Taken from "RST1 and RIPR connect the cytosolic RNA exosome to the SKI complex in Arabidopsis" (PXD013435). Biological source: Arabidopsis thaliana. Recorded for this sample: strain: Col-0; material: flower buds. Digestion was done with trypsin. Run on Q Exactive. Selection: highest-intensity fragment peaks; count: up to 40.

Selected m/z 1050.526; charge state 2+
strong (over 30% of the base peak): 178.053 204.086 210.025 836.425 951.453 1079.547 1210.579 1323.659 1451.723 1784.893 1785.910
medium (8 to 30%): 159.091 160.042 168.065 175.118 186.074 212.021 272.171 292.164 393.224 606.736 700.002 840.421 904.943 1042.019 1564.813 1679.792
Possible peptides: {"YKEDIQLMKDLNTDAFR": "99%"}
PTMs: none; Elemental formula: C92H146N24O30S; Theoretical neutral mass: 2099.0357 Da; Backbone bonds with an ion: 11 of 16
Peak identities: 175.118 [y1] | 393.224 [y3] | 836.425 [y7] | 951.453 [y8] | 1079.547 [y9] | 1210.579 [y10] | 1323.659 [y11] | 1451.723 [y12] | 1564.813 [y13] | 840.421 [y14++] | 904.943 [y15++] | 292.164 [b2] | 1042.019 [precursor-NH3++]